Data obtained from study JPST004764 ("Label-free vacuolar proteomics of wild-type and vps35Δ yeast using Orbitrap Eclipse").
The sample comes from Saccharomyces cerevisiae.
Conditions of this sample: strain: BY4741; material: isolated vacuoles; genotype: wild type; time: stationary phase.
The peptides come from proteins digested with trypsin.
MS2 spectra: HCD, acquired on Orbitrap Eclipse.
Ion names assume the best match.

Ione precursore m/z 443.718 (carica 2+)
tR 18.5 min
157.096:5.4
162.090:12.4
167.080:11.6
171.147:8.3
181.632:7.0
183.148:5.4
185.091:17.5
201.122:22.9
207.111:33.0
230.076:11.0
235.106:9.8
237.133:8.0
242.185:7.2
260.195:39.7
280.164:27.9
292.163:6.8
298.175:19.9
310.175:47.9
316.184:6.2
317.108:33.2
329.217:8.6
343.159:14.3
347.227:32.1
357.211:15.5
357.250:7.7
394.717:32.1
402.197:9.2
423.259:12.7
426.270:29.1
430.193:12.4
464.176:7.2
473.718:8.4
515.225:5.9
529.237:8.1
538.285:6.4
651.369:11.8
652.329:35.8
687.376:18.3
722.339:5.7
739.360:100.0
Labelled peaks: 310.175 (y2 +YK), 423.259 (y3 +I), 538.285 (y4 +D), 652.329 (y5 +N), 739.360 (y6 +S), 235.106 (b2 +FS), 464.176 (b4 +ND), 292.163 (y2-H2O), 722.339 (y6-NH3), 207.111 (a2), 317.108 (SND internal), 343.159 (NDI internal), 430.193 (SNDI internal)
Peptide: FSNDIYK, probability 99%
Mods: none; Elemental formula: C41H59N9O13; Explained intensity: 45%; Bond coverage: 5 of 6; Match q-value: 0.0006; Source protein: Metal resistance protein YCF1 (YCF1, P39109); Measured neutral mass: 885.421 Da; Residues the ladder does not order: Y6-K7